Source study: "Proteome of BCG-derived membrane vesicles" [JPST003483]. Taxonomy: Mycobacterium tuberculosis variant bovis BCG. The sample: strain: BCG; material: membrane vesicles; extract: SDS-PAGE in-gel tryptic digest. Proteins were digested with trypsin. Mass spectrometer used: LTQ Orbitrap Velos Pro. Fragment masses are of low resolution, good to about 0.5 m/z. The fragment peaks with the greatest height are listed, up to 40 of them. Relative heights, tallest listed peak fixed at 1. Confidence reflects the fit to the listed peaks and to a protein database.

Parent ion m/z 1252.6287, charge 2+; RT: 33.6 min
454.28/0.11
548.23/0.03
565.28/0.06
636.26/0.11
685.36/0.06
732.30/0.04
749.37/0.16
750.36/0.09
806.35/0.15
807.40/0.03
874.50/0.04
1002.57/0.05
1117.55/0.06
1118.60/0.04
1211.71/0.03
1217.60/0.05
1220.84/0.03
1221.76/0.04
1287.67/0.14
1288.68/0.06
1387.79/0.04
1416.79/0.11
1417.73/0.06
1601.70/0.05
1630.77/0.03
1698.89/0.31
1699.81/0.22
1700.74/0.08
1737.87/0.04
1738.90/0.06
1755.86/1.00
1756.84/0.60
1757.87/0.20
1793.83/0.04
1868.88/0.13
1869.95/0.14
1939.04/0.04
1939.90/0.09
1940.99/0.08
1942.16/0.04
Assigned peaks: [(454.28, "y4"), (548.23, "b5-NH3"), (565.28, "b5"), (636.26, "b6"), (732.30, "b7-NH3"), (749.37, "b7"), (750.36, "b7 iso1"), (806.35, "b8"), (807.40, "b8 iso1"), (874.50, "y8"), (1002.57, "y9"), (1117.55, "y10"), (1118.60, "y10 iso1"), (1217.60, "b12"), (1287.67, "y12"), (1288.68, "y12 iso1"), (1387.79, "b14"), (1416.79, "y13"), (1417.73, "y13 iso1"), (1601.70, "y15"), (1630.77, "b16"), (1698.89, "y16"), (1699.81, "y16 iso1"), (1737.87, "y17-H2O"), (1738.90, "y17-NH3"), (1755.86, "y17"), (1756.84, "y17 iso1"), (1793.83, "b17"), (1868.88, "y18"), (1869.95, "y18 iso1"), (1939.90, "y19"), (1940.99, "y19 iso1")]
Best candidate: AFM(ox)QAAIGPGQEGLDQYGSIPLPK
Match confidence: 99%
PTMs: oxidation on M3
Error: +0.5 ppm
Share of listed intensity explained: 89%
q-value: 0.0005
Organism: Mycobacterium tuberculosis
Precursor neutral mass: 2503.243 Da
Order not shown by the fragments: A1-A5, G10-Q11, G13-L14, G18-I20, P21-K24